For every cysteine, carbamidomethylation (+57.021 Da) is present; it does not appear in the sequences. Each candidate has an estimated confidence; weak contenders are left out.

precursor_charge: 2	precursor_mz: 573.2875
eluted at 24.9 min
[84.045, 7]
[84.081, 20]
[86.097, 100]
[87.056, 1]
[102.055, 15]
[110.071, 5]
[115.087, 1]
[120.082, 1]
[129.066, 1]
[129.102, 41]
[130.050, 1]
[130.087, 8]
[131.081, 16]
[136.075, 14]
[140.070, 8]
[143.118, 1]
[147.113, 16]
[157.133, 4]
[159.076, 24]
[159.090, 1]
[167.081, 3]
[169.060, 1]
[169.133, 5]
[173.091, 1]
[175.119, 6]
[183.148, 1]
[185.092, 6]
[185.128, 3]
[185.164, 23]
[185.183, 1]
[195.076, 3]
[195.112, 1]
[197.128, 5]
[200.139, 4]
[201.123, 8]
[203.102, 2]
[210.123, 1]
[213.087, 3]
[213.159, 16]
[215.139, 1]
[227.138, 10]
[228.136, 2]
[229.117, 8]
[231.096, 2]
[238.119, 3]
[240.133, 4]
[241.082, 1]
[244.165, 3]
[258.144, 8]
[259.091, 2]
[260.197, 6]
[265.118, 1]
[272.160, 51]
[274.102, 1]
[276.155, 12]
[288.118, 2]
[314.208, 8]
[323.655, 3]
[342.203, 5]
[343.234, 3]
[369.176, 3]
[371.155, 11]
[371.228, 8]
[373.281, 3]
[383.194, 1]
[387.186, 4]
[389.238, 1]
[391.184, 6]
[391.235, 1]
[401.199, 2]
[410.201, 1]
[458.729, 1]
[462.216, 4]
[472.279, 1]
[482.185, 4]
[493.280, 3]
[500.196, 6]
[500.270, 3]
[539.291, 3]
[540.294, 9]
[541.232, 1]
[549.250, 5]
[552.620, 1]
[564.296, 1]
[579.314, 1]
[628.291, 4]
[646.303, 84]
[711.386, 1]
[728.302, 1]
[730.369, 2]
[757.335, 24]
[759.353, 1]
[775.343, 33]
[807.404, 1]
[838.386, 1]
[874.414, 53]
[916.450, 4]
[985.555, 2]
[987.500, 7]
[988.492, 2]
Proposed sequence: SAIVEPSADEK [near certain]
Elemental formula: C48H80N12O20
Monoisotopic mass: 1144.5612 Da
Precursor mass error: -0.6 ppm
Explained intensity: 80%
Bond coverage: 9 of 10
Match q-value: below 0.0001
Explained peaks:
84.045  immonium E-H2O
84.081  immonium K-NH3
86.097  immonium L/I
102.055  immonium E
129.102  y(1)-H2O
130.087  y(1)-NH3
131.081  a(2)
147.113  y(1)
157.133  int AI-CO
159.076  b(2)
167.081  int PS-H2O
185.092  int PS
185.128  int AI
185.164  int IV-CO
201.123  int VE-CO
213.159  int IV
229.117  int VE
244.165  a(3)
258.144  y(2)-H2O
272.160  b(3)
274.102  int SAD
276.155  y(2)
323.655  y(6)++
342.203  int IVE
343.234  a(4)
371.155  int PSAD
371.228  b(4)
391.184  y(3)
462.216  y(4)
472.279  a(5)
500.196  int PSADE
500.270  b(5)
549.250  y(5)
579.314  b(6)-H2O
628.291  y(6)-H2O
646.303  y(6)
757.335  y(7)-H2O
775.343  y(7)
874.414  y(8)
987.500  y(9)

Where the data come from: Sample organism: Nasonia vitripennis. The peptides come from proteins digested with trypsin. For these measurements the instrument was Q Exactive HF.